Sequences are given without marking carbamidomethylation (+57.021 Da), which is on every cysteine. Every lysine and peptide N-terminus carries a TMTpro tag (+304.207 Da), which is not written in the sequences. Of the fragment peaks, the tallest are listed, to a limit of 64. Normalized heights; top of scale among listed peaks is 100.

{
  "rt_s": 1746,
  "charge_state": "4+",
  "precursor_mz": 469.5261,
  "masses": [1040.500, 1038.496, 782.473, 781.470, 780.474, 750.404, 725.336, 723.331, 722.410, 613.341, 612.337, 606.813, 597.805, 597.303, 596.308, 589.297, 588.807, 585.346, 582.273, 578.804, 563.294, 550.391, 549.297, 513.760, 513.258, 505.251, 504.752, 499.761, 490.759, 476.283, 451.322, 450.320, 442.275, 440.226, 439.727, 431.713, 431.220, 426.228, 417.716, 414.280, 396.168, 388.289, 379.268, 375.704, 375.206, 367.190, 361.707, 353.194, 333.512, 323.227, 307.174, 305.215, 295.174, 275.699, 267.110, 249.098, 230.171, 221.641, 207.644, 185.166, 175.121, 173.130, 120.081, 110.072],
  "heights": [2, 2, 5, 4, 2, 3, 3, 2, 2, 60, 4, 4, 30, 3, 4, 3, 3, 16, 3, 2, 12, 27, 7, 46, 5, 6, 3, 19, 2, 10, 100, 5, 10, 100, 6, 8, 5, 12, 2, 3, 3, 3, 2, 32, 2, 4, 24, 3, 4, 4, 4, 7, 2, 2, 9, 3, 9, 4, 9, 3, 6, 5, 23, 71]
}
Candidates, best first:
1. GNHHEFVSLVK (confident, 99%)
Chemical formula: C73[13C]14H137N19[15N]4O22; Monoisotopic mass: 1874.0660 Da; Precursor mass error: +5.0 ppm; Explained intensity: 75%; Bonds covered: 9 of 10; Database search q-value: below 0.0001; Protein match: Vacuolar protein sorting-associated protein 26B (Vps26b, Q8C0E2); Organism: Mus musculus
Fragment assignments: 440.226 [b5++]; 451.322 [y1]; 110.072 [Imm-H]; 613.341 [b3]; 513.760 [b6++]; 375.704 [b4++]; 597.805 [b8-H2O++]; 550.391 [y2]; 120.081 [Imm-F]; 585.346 [a3]; 563.294 [b7++]; 476.283 [b2]; 267.110 [HE internal]; 431.713 [b5-NH3++]; 305.215 [intact tag]; 505.251 [b6-NH3++]; 431.220 [b5-H2O++]; 606.813 [b8++]; 307.174 [b3++]; 367.190 [b4-NH3++]; 750.404 [b4]; 504.752 [b6-H2O++]; 249.098 [HE-H2O internal]; 275.699 [y2++]; 722.410 [a4]

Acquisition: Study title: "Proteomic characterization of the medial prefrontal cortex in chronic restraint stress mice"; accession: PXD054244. Sampled organism(s): Mus musculus. Recorded for this sample: material: medial prefrontal cortex. The protein sample was treated with trypsin for digestion. MS used: Orbitrap Fusion Lumos.